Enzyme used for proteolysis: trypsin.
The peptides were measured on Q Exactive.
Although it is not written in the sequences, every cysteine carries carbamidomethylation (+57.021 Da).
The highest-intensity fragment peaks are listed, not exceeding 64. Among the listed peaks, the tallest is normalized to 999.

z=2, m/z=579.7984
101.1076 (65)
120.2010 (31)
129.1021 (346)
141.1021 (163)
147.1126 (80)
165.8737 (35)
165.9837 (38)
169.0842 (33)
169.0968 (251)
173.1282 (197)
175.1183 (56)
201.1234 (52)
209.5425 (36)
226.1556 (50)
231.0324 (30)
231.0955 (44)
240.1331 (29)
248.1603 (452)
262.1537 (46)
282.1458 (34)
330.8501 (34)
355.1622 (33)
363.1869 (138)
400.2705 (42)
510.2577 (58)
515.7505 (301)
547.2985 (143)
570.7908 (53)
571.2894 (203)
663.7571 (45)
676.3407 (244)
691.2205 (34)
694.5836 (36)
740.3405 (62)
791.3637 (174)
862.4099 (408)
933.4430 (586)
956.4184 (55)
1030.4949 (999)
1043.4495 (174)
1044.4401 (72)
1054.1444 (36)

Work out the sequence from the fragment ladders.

Precursor: m/z 579.7984; charge: 2+; neutral mass: 1157.582 Da.

In the y series, reading runs from the C-terminus and begins at water plus a proton (19.018):
y1 175.1183: +156.1005 = R
y(n) 547.2985: +372.1802 = residues not identified by this step
y(n) 676.3407: +129.0422 = E
y(n) 791.3637: +115.0230 = D
y(n) 862.4099: +71.0462 = A
y(n) 933.4430: +71.0331 = A
y(n) 1030.4949: +97.0519 = P
What remains between the final y ion and the whole peptide (MH+)? 128.09 = K

Partial sequence: KPAADE<372.1802>R.

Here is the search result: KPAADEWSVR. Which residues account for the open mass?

372.1802 Da is WSV, whose residues add up to 372.180.
The peptide's calculated mass is 1157.583 Da.

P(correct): 0.99
Assigned peaks:
101.1076,a1
141.1021,PA-CO internal
169.0968,PA internal
175.1183,y1
226.1556,b2
240.1331,PAA internal
355.1622,PAAD internal
515.7505,y9++
547.2985,y4
570.7908,precursor-H2O++
571.2894,precursor-NH3++
676.3407,y5
791.3637,y6
862.4099,y7
933.4430,y8
1030.4949,y9